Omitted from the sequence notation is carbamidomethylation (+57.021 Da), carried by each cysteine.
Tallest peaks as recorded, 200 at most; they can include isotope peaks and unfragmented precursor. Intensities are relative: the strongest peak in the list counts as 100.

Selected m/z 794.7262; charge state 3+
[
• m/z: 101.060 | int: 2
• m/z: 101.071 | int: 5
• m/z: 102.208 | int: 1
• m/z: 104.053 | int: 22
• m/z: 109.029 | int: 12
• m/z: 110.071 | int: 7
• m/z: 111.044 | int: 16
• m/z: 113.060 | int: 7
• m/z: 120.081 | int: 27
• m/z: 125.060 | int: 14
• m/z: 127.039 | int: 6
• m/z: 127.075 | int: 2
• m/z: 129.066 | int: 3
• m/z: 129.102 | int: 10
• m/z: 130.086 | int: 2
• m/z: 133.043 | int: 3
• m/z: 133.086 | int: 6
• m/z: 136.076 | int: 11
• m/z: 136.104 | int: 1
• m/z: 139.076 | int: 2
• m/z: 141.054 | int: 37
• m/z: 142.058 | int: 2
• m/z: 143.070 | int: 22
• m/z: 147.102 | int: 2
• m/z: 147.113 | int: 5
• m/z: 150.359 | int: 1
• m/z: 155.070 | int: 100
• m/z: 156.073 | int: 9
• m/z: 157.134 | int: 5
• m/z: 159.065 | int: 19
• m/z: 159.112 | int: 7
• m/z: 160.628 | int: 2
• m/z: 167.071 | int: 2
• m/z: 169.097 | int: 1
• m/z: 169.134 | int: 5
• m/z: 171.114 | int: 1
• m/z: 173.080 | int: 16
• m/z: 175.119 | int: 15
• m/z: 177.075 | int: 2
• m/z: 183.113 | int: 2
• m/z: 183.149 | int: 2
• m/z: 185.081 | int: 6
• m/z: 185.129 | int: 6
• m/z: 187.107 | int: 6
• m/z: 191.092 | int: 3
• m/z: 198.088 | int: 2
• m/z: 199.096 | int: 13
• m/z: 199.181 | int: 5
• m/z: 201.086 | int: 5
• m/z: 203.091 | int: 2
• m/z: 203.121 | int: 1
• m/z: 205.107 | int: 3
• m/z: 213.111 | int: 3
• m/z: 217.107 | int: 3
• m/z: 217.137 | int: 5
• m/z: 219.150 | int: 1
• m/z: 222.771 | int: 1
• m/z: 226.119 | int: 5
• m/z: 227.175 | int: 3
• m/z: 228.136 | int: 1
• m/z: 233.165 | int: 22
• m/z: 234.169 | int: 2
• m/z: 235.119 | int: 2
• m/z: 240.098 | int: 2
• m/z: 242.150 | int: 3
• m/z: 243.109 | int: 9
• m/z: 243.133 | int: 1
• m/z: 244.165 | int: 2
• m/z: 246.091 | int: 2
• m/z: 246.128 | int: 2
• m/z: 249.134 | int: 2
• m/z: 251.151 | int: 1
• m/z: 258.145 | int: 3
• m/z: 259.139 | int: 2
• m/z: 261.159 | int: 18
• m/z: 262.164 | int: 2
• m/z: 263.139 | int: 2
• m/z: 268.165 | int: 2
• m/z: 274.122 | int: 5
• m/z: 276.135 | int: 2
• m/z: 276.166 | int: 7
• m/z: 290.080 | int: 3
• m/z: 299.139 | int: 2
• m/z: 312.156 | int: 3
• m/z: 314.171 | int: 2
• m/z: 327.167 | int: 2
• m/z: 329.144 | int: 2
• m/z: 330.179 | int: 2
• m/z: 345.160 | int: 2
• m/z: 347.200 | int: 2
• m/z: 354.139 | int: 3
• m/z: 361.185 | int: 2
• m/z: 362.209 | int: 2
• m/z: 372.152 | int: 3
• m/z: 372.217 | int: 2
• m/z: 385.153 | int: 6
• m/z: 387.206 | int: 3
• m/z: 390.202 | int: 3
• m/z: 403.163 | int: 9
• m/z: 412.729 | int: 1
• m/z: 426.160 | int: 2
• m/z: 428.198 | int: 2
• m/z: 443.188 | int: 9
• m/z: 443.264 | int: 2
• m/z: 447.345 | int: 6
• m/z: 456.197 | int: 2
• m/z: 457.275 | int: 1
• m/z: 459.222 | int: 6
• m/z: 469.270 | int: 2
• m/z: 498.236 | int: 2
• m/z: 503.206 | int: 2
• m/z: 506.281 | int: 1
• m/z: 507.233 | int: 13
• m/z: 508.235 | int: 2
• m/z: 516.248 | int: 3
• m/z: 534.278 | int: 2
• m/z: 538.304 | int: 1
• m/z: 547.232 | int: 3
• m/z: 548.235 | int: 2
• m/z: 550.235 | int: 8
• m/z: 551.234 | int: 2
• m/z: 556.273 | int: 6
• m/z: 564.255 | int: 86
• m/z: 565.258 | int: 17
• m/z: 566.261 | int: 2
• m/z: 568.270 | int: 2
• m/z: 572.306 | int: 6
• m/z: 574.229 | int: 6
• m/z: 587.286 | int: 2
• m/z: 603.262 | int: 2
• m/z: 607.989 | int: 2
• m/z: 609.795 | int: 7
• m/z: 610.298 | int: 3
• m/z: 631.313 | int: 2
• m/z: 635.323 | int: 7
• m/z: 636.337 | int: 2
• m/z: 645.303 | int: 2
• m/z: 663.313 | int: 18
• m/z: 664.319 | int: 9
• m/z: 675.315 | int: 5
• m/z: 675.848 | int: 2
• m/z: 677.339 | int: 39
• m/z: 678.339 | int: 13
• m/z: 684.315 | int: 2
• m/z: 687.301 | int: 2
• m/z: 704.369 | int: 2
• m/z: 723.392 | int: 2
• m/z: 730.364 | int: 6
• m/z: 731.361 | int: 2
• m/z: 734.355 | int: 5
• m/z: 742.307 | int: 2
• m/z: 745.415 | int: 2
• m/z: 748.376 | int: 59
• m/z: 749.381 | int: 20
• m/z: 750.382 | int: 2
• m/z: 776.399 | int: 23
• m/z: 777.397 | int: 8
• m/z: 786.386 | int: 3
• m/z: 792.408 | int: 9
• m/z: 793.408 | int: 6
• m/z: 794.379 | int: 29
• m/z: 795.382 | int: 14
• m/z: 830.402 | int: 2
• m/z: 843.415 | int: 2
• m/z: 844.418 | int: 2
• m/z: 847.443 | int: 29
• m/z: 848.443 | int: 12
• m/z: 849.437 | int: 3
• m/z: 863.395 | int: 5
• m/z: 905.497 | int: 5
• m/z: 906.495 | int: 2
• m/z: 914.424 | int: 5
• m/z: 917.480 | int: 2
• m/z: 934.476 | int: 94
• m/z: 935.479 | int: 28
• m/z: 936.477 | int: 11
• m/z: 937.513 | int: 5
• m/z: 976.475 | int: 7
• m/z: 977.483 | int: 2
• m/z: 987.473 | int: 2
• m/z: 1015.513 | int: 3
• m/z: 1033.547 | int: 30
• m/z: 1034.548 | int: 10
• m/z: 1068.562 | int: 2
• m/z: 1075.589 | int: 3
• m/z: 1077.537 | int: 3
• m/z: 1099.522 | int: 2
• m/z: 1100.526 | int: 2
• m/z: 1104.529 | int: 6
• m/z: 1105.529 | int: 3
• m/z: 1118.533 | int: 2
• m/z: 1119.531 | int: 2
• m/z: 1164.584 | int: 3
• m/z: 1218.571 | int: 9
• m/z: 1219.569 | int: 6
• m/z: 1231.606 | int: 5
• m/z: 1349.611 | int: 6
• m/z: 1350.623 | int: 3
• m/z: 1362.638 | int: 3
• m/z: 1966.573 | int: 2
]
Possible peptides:
1) FIECIIAEQNMVSVALGCATR (99%)
Chemical formula: C101H168N28O32S3
Precursor error: +1.1 ppm
Intensity explained: 57%
Bonds covered: 18 of 20
Precursor neutral mass: 2381.157 Da
Residues whose order the peaks leave open: F1-I2, S13-V14
Fragment annotation: y(9)+ 934.476 | y(5)+ 564.255 | y(7)+ 748.376 | y(6)+ 677.339 | y(10)+ 1033.547 | b(7)+ 847.443 | y(9)+ M+1 935.479 | immonium F 120.081 | b(6)+ 776.399 | a(2)+ 233.165 | immonium M 104.053 | y(7)+ M+1 749.381 | b(2)+ 261.159 | b(5)+ 663.313 | y(5)+ M+1 565.258 | y(1)+ 175.119 | y(4)+ 507.233 | y(6)+ M+1 678.339 | b(7)+ M+1 848.443 | y(9)+ M+2 936.477 | y(10)+ M+1 1034.548 | int. AEQN 443.188 | b(5)+ M+1 664.319 | b(10)+ 1218.571 | int. IEC 403.163 | int. QN 243.109 | b(4)+ 550.235 | b(6)+ M+1 777.397 | b(8)+ 976.475 | y(2)+ 276.166 | a(5)+ 635.323 | int. VS-CO 159.112 | int. IEC-H2O 385.153 | b(11)+ 1349.611 | int. IA 185.129 | b(9)+ 1104.529 | int. VS 187.107 | y(7)-H2O+ 730.364 | b(10)+ M+1 1219.569 | int. CI 274.122 | immonium Q 101.071 | int. II-CO 199.181 | int. AE 201.086 | int. IA-CO 157.134 | immonium C(cam) 133.043 | b(9)+ M+1 1105.529 | y(11)+ 1164.584 | b(3)+ 390.202 | int. EQN-H2O 354.139 | int. EC 290.080 | int. IECI 516.248 | b(11)+ M+1 1350.623 | y(5)-NH3+ 547.232 | int. EQN 372.152 | int. SVA 258.145 | int. ALG 242.150 | int. II 227.175 | int. CII 387.206 | y(7)+ M+2 750.382 | b(8)+ M+1 977.483 | b(5)-H2O+ 645.303 | y(3)+ 347.200 | a(2)+ M+1 234.169 | y(7)-H2O+ M+1 731.361 | int. CI-CO 246.128 | int. AEQ 329.144 | y(5)+ M+2 566.261 | int. NM 246.091 | y(3)-NH3+ 330.179 | y(5)-NH3+ M+1 548.235 | y(4)+ M+1 508.235 | a(3)+ 362.209 | int. NMV 345.160 | b(2)+ M+1 262.164 | b(4)+ M+1 551.234 | y(2)-NH3+ 259.139 | int. IAE 314.171 | int. VS-H2O 169.097 | int. IE 243.133 | int. VA 171.114

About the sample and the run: The sample originates from Homo sapiens. Digestion enzyme: trypsin. Fragmentation was carried out by HCD.